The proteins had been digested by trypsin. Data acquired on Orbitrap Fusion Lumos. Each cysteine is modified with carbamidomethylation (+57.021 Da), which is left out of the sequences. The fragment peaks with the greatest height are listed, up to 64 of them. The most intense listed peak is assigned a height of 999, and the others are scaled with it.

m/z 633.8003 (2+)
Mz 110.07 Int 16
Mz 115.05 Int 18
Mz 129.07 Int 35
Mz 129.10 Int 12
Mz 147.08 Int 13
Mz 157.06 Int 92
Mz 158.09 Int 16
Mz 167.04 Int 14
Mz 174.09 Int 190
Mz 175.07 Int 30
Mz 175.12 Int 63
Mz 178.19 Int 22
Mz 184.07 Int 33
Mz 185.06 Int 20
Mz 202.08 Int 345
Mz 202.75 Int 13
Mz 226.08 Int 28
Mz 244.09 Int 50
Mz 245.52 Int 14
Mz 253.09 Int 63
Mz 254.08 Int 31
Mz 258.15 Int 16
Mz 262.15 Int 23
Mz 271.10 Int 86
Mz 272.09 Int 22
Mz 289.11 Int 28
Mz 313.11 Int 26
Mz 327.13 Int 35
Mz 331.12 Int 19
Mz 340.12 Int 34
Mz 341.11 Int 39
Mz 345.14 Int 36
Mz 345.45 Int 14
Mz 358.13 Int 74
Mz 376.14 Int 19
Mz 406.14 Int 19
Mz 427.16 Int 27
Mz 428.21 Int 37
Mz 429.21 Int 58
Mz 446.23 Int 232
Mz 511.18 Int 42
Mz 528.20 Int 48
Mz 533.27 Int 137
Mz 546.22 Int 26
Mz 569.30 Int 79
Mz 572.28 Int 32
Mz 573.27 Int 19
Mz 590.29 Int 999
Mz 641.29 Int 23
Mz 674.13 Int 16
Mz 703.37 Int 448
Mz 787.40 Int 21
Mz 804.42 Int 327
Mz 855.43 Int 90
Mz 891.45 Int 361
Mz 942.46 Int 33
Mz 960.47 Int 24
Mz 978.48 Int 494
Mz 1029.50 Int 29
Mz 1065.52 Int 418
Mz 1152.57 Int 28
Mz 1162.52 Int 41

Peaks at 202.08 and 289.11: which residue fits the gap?
Observed 87.03, residue mass 87.03, matched to serine (S).

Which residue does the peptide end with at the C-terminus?
Arginine (R).

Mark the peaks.
590.29 is y6; 978.48 is y10; 703.37 is y7; 1065.52 is y11; 891.45 is y9; 202.08 is b2; 804.42 is y8; 446.23 is y4; 174.09 is a2; 533.27 is y5; 157.06 is int(SS-H2O); 271.10 is b3-H2O; 358.13 is b4-H2O; 175.12 is y1; 429.21 is y4-NH3; 184.07 is b2-H2O; 572.28 is y6-H2O; 175.07 is int(SS); 289.11 is b3; 960.47 is y10-H2O; 262.15 is y2; 272.09 is b3-NH3; 185.06 is b2-NH3; 376.14 is b4; 158.09 is y1-NH3; 147.08 is int(SS-CO)

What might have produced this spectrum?
* NSSSSTIGSPSSR, probability 0.99

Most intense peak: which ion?
m/z 590.29 is assigned as y6, that is, the last 6 residues (GSPSSR), charge 1+.

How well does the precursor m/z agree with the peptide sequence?
Error in ppm: +1.0 (calculated m/z 633.7997).

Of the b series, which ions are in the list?
b2, b3 and b4.